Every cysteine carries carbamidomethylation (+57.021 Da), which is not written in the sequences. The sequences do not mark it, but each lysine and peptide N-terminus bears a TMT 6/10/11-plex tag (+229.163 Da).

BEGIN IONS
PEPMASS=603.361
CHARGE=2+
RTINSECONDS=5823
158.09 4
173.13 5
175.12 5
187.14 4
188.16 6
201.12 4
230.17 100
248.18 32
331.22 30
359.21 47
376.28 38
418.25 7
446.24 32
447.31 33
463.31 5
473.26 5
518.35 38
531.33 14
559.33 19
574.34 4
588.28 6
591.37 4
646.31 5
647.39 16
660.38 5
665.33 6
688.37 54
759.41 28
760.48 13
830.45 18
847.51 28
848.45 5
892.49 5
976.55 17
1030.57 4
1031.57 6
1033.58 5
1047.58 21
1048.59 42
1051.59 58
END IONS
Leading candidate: ESLEAAK
Probability: 0.99
Alternative assignments: n/a
Molecular formula: C47[13C]8H94N10[15N]2O17
Explained intensity: 68%
From protein: Zinc finger CCCH domain-containing protein 18 (ZC3H18, Q86VM9)
Measured neutral mass: 1204.707 Da
Order not shown by the fragments: none
Peaks accounted for: internal SL-CO (173.13), internal SL (201.12), cleaved tag (230.17), a1 (331.22), b1 (359.21), y1 (376.28), a2 (418.25), b2 (446.24), y2 (447.31), y3 (518.35), a3 (531.33), b3 (559.33), y4 (647.39), a4 (660.38), b4 (688.37), b5 (759.41), y5 (760.48), b6 (830.45), y6 (847.51)

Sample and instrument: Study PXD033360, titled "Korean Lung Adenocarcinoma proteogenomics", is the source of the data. The sample derives from Homo sapiens. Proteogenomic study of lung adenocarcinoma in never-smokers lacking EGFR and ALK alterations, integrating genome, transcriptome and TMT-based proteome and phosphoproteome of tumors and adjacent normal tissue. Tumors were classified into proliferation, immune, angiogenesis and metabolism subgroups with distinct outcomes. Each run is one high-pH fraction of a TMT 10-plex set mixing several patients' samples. Proteolysis: trypsin. MS instrument: Q Exactive | fragmentation: HCD.